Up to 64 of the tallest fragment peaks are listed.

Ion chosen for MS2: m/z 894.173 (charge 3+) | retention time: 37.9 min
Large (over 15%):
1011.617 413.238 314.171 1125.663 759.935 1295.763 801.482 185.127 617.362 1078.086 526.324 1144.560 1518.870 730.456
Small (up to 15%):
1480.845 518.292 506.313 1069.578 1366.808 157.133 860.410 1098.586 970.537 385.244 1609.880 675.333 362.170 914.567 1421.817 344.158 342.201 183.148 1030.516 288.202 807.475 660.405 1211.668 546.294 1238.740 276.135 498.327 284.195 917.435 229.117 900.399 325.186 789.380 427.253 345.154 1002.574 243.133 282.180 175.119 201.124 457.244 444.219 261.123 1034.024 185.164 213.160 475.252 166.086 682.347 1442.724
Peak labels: 175.119 is y1+; 288.202 is y2+; 518.292 is y4+; 617.362 is y5+; 801.482 is y7+; 914.567 is y8+; 1011.617 is y9+; 506.313 is y9++; 1125.663 is y10+; 1238.740 is y11+; 1295.763 is y12+; 1366.808 is y13+; 1480.845 is y14+; 1609.880 is y15+; 1078.086 is y20++; 185.127 is b2+; 314.171 is b3+; 413.238 is b4+; 526.324 is b5+; 1069.578 is y20-NH3++; 157.133 is a2+; 385.244 is a4+; 498.327 is a5+; 185.164 is int. VI-CO; 201.124 is int. VT; 213.160 is int. VI; 229.117 is int. EV; 243.133 is int. LE; 261.123 is int. PY; 282.180 is int. PIA; 284.195 is int. AIV; 325.186 is int. LNP; 342.201 is int. LEV; 344.158 is int. PYT-H2O; 362.170 is int. PYT; 475.252 is int. IPYT; 546.294 is int. PYTLA; 675.333 is int. PYTLAE
What it could be:
1. ALEVIPYTLAENAGLNPIAIVTELR	99%
Formula: C122H202N30O37
Share of listed intensity explained: 73%
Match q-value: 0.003
Measured neutral mass: 2679.497 Da
Specificity: one end was not made by the enzyme
Stretches of unproven order: A1-L2, P6-A10, A19-I20, T22-E23

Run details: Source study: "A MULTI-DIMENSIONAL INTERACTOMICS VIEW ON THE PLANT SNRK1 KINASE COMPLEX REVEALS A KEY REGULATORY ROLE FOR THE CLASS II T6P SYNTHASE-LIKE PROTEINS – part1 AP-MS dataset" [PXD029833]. Organism: Arabidopsis thaliana. GSrhino tag affinity purification on IgG magnetic beads from total protein extracts (some with DSP cross-linking or digitonin, or TAP), on-bead or in-solution Trypsin/Lys-C digestion, label-free LC-MS/MS on LTQ Orbitrap Velos or Q Exactive. The proteins were cleaved with trypsin.